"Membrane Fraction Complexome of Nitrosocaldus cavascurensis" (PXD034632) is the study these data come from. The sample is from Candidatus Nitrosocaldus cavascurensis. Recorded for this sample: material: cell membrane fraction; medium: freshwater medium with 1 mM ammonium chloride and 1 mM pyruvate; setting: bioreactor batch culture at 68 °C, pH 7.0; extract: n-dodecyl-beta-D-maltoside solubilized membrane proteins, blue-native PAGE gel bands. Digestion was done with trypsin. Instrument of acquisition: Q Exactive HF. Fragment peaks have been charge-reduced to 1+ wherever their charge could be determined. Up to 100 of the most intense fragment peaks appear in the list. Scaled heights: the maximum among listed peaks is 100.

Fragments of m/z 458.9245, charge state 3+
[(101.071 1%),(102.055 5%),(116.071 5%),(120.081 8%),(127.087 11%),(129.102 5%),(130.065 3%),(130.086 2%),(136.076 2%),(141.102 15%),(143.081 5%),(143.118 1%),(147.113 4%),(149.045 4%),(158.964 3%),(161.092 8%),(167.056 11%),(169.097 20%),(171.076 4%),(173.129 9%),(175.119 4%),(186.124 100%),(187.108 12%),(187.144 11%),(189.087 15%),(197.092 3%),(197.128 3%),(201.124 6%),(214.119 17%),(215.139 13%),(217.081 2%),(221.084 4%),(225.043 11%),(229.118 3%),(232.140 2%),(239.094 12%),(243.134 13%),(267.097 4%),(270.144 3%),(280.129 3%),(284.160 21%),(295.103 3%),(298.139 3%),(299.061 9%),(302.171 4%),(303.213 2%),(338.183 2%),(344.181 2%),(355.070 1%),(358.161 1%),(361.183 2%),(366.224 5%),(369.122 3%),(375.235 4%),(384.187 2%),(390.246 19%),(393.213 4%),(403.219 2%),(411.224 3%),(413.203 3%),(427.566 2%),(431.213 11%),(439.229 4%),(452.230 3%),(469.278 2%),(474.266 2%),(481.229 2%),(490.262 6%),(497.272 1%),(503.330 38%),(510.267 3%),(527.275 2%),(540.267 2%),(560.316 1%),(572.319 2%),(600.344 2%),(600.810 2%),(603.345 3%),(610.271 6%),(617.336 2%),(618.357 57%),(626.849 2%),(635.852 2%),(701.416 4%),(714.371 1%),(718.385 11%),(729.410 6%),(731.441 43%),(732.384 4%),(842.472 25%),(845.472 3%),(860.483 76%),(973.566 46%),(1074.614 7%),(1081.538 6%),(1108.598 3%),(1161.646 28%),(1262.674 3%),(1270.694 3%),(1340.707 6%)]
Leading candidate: NVSTIEIDISRK
Probability correct: 99%
Modified residues: none
Chemical formula: C58H103N17O21
Theoretical neutral mass: 1373.7514 Da
Backbone bonds with an ion: 10 of 11
Protein: DNA/RNA-binding protein Alba (albA, A0A2K5ART5)
Position in protein: 90-101
Taxon: Candidatus Nitrosocaldus
Precursor neutral mass: 1373.752 Da
Peaks accounted for: {"y1": 147.11, "y2": 303.21, "y3": 390.25, "y4": 503.33, "y5": 618.36, "y6": 731.44, "y6^2": 366.22, "y7": 860.48, "y8": 973.57, "y9": 1074.61, "y10": 1161.65, "b2": 214.12, "y1-18": 129.10, "y1-17": 130.09, "y5-18": 600.34, "y7-18": 842.47, "y10-18^2": 572.32, "b2-17": 197.09, "b4-18": 384.19, "b5-18": 497.27, "a2": 186.12, "internal-ST-28": 161.09, "internal-VS-18": 169.10, "internal-ST-18": 171.08, "internal-IS-28": 173.13, "internal-VS": 187.11, "internal-TI-28": 187.14, "internal-ST": 189.09, "internal-TI-18": 197.13, "internal-IS": 201.12, "internal-TI": 215.14, "internal-ID": 229.12, "internal-IE": 243.13, "internal-STI-18": 284.16, "internal-STI": 302.17, "internal-TIE": 344.18, "internal-EID": 358.16, "internal-STIE": 431.21, "imm(E)": 102.06}